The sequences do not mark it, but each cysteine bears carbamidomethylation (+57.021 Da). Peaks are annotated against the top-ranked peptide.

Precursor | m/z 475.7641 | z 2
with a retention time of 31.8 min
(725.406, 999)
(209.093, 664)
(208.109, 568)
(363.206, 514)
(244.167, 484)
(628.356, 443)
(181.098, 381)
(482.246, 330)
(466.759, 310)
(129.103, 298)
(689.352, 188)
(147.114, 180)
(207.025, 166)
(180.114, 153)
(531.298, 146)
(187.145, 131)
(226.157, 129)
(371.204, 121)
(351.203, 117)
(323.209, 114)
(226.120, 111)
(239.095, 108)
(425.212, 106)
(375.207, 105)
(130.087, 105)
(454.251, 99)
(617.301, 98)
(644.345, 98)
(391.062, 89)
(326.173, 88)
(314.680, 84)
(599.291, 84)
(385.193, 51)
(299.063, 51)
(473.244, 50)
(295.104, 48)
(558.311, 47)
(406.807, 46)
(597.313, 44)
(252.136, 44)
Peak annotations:
mz,ion
147.114,y1 +K
244.167,y2 +P
375.207,y3 +M
531.298,y5 +GV
628.356,y6 +P
314.680,y6^2
725.406,y7 +P
363.206,y7^2
226.120,b2 +QP
129.103,y1-H2O
130.087,y1-NH3
226.157,y2-H2O
208.109,b2-H2O
209.093,b2-NH3
558.311,b6-H2O
689.352,b7-H2O
466.759,precursor-H2O^2
252.136,internal PPG
351.203,internal PPGV
385.193,internal PGVM
482.246,internal PPGVM
Plausible peptides:
1. QPPPGVMPK [99%]
Modifications: none
Monoisotopic mass: 949.5055 Da
Precursor mass error: +8.5 ppm
Intensity explained: 74%
Bonds covered: 6 of 8
From protein: CCR4-NOT transcription complex subunit 1 (CNOT1, A5YKK6)
Species: Homo sapiens
Measured neutral mass: 949.514 Da
Residues the ladder does not order: Q1-P2, G5-V6

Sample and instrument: Source species: Homo sapiens. Cleaved with trypsin. Fragmentation used: HCD.